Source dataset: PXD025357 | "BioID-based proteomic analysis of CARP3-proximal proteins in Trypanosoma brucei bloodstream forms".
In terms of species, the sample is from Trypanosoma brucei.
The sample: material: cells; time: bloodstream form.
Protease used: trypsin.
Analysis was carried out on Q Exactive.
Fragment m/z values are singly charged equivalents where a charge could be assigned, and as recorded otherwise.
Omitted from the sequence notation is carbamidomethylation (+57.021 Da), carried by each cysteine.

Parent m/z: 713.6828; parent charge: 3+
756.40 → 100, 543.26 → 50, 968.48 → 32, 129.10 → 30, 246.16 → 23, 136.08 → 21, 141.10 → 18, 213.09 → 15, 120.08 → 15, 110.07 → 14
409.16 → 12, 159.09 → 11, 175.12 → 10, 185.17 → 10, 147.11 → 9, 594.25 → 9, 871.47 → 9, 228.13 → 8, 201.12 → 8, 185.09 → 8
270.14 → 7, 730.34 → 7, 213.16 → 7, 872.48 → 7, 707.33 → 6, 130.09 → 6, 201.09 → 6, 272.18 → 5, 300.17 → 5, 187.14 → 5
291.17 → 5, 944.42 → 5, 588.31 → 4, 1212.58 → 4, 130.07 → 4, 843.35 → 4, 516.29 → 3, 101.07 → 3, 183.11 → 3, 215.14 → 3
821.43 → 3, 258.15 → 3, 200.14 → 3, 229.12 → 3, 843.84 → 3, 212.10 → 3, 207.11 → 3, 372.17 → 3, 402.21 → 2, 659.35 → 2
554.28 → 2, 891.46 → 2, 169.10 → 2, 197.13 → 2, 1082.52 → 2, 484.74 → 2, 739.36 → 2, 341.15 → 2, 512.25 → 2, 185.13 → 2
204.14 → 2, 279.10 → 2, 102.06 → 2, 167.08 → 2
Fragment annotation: {"175.12": "y1", "246.16": "y2", "588.31": "y5", "659.35": "y6", "756.40": "y7", "968.48": "y9", "484.74": "y9^2", "1082.52": "y10", "300.17": "b2", "730.34": "b6", "512.25": "b4-H2O", "272.18": "a2", "102.06": "imm(E)", "159.09": "imm(W)"}
Call: IWTEAEVDINPDPANLDAR
Certainty: firm
Molecular formula: C93H143N25O33
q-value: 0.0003
Protein match: Retrotransposon hot spot (RHS) protein, putative retrotransposon hot spot protein 4 (RHS4), putative (TB927.1.120, Q8IFI8)
Position in protein: 229-247
Taxon: Trypanosoma brucei
Residues the ladder does not order: I1-W2, T3-E6, V7-I9, P11-D12, N15-D17